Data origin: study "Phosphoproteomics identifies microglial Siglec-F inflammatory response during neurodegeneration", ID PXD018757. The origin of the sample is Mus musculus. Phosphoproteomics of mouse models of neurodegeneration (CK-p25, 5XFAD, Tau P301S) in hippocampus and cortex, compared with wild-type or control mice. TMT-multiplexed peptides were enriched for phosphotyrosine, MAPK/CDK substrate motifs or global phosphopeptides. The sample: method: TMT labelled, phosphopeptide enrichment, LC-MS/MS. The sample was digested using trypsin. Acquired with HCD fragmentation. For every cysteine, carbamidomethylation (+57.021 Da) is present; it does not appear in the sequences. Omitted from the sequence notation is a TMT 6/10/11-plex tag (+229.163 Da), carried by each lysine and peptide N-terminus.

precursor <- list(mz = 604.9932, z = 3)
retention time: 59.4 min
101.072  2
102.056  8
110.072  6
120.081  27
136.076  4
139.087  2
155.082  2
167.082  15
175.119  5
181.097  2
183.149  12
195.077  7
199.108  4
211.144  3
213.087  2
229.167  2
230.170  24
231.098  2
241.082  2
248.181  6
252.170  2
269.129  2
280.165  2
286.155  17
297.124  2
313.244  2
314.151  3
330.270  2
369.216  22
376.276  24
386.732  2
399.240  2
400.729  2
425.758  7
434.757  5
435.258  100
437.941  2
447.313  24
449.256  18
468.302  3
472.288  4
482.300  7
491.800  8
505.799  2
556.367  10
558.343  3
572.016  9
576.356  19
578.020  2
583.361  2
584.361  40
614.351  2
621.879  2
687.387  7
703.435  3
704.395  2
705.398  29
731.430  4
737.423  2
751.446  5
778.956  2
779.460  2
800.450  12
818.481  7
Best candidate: AHAEVWNAEEAK (probable, 90%)
Modified residues: only the fixed ones
Chemical formula: C75[13C]8H127N19[15N]2O24
Monoisotopic mass: 1811.9572 Da
Backbone bonds with an ion: 5 of 11
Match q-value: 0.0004
From protein: Aryl-hydrocarbon-interacting protein-like 1 (Aipl1, Q924K1)
Location: 273-284
Species: Mus musculus
Measured neutral mass: 1811.958 Da
Order taken from the database: A1-V5, W6-A8
What each peak is:
- 705.398: y(4)
- 447.313: y(2)
- 230.170: intact tag
- 376.276: y(1)
- 369.216: b(5)++
- 576.356: y(3)
- 102.056: E immonium
- 687.387: y(4)-H2O
- 110.072: H immonium
- 558.343: y(3)-H2O
- 280.165: y(3)-NH3++